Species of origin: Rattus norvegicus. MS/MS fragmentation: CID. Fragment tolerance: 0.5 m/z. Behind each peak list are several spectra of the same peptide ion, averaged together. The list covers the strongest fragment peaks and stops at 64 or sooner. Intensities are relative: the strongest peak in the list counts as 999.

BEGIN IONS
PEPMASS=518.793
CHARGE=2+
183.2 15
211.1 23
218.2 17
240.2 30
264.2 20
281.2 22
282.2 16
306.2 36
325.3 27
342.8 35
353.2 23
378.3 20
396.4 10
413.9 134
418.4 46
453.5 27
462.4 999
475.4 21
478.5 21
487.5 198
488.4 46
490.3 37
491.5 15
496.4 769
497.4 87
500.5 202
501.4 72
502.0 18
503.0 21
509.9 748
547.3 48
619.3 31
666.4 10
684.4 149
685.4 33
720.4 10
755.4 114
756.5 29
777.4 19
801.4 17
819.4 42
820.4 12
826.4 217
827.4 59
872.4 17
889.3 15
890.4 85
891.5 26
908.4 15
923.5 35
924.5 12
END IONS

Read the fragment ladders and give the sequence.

Converting the precursor at m/z 518.793 (2+) to neutral mass gives 1035.571 Da.

Beginning at water plus a proton (19.018), read the y ions from the C-terminus:
y 418.4: +399.4 = a stretch of undetermined residues
y 547.3: +128.9 = E
y 684.4: +137.1 = H
y 755.4: +71.0 = A
y 826.4: +71.0 = A
y 923.5: +97.1 = P
Intact peptide (MH+) less the final y ion: 113.1 = L/I

The b-ion series, read from the N-terminus, with a start of 1.007 (one proton):
b2 211.1: +210.1 = a gap that fits L/I + P (order open)
b4 353.2: +142.1 = a gap consistent with A + A
b5 490.3: +137.1 = H
b6 619.3: +129.0 = E
b7 720.4: +101.1 = T
b8 819.4: +99.0 = V
b9 890.4: +71.0 = A
Mass difference, last b ion to MH+ minus H2O: 128.2 = K/Q

The peptide LPAAHETVAK is the match, with a theoretical mass of 1035.571 Da. The masses do not tell L from I or K from Q, so that choice is not read from the ladders.

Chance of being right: 99%
Ions assigned: 462.4 y9^2+, 509.9 p-H2O^2+, 826.4 y8, 684.4 y6, 413.9 y8^2+, 755.4 y7, 890.4 b9, 827.4 y8 M+1, 547.3 y5, 418.4 y4, 819.4 b8, 490.3 b5, 342.8 y6^2+, 923.5 y9, 685.4 y6 M+1, 619.3 b6, 756.5 y7 M+1, 325.3 a4, 891.5 b9 M+1, 353.2 b4, 211.1 b2, 378.3 y7^2+, 264.2 b3-H2O, 801.4 b8-H2O, 820.4 b8 M+1, 924.5 y9 M+1, 720.4 b7